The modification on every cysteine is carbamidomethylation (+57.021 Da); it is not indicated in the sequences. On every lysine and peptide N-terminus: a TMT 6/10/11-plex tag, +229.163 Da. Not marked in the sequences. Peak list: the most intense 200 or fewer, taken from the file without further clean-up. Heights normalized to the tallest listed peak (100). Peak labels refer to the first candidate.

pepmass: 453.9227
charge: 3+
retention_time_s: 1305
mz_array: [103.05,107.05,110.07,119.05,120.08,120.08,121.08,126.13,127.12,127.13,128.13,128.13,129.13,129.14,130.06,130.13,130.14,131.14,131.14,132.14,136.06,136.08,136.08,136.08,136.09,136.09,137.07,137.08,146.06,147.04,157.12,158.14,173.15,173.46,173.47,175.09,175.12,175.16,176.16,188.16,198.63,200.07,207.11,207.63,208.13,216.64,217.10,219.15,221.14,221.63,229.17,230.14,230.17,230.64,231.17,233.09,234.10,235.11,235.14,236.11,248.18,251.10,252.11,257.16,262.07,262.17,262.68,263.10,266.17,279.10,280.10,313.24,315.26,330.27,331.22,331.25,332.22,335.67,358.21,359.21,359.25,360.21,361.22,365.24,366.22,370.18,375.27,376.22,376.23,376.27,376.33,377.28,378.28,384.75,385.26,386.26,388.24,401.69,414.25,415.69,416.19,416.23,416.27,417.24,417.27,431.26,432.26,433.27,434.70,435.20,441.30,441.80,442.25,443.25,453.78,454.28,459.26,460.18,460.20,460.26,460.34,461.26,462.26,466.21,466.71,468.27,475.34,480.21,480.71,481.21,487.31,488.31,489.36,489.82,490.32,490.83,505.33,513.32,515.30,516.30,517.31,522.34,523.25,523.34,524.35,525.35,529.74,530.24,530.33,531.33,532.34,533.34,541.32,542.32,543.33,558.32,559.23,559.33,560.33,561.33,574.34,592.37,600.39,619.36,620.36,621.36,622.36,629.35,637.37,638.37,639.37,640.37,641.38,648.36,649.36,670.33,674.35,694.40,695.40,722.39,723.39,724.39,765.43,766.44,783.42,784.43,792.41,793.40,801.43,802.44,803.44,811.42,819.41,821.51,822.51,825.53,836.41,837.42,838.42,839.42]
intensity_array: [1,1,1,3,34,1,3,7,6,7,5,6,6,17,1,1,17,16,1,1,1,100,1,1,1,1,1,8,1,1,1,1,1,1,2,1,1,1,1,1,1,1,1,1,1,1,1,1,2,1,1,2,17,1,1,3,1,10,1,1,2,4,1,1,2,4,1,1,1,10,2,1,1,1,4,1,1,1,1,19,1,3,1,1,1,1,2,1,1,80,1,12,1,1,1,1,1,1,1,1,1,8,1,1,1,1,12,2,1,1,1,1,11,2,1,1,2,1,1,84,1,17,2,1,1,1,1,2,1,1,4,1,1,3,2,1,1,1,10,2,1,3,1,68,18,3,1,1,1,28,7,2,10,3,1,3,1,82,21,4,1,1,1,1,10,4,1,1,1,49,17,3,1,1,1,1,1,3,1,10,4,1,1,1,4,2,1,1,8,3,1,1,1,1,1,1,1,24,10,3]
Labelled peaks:
* 120.08 = immonium F
* 121.08 = immonium F isotope
* 126.13 = reporter ion
* 127.12 = reporter ion
* 127.13 = reporter ion
* 128.13 = reporter ion
* 128.13 = reporter ion
* 129.13 = reporter ion
* 129.14 = reporter ion
* 130.13 = reporter ion
* 130.14 = reporter ion
* 131.14 = reporter ion
* 131.14 = reporter ion
* 132.14 = reporter ion isotope
* 136.08 = immonium Y
* 230.17 = cleaved tag
* 231.17 = cleaved tag isotope
* 235.11 = int DF-CO
* 236.11 = int DF-CO isotope
* 251.10 = int YD-CO
* 252.11 = int YD-CO isotope
* 262.17 = y2²⁺
* 262.68 = y2²⁺ isotope
* 263.10 = int DF
* 279.10 = int YD
* 280.10 = int YD isotope
* 331.22 = a1
* 332.22 = a1 isotope
* 359.21 = b1
* 359.25 = y1-NH3
* 360.21 = b1 isotope
* 361.22 = b1 2nd isotope
* 376.27 = y1
* 377.28 = y1 isotope
* 378.28 = y1 2nd isotope
* 432.26 = a2
* 433.27 = a2 isotope
* 442.25 = b2-H2O
* 443.25 = b2-H2O isotope
* 460.26 = b2
* 461.26 = b2 isotope
* 462.26 = b2 2nd isotope
* 505.33 = y2-H2O
* 523.34 = y2
* 524.35 = y2 isotope
* 525.35 = y2 2nd isotope
* 531.33 = a3
* 532.34 = a3 isotope
* 533.34 = a3 2nd isotope
* 541.32 = b3-H2O
* 542.32 = b3-H2O isotope
* 543.33 = b3-H2O 2nd isotope
* 559.33 = b3
* 560.33 = b3 isotope
* 561.33 = b3 2nd isotope
* 620.36 = y3-H2O
* 621.36 = y3-H2O isotope
* 622.36 = y3-H2O 2nd isotope
* 638.37 = y3
* 639.37 = y3 isotope
* 640.37 = y3 2nd isotope
* 641.38 = y3 3rd isotope
* 694.40 = a4
* 695.40 = a4 isotope
* 722.39 = b4
* 723.39 = b4 isotope
* 724.39 = b4 2nd isotope
* 783.42 = y4-H2O
* 784.43 = y4-H2O isotope
* 801.43 = y4
* 802.44 = y4 isotope
* 803.44 = y4 2nd isotope
* 819.41 = b5-H2O
* 837.42 = b5
* 838.42 = b5 isotope
* 839.42 = b5 2nd isotope
Putative IDs:
  ETVYDFK, high, 99%
Mods: only the fixed ones | Molecular formula: C58[13C]8H100N10[15N]2O18 | Calculated mass: 1358.7488 Da | Share of listed intensity explained: 88% | Bond coverage: 6 of 6 | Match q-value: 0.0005 | Source protein: inositol-3-phosphate synthase (CTHT_0052500, G0SDP4)

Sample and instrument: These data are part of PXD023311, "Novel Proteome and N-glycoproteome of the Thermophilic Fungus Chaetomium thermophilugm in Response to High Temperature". Origin (species): Thermochaetoides thermophila. Peptides were generated by digestion with trypsin. Instrument and fragmentation method: Q Exactive Plus, HCD.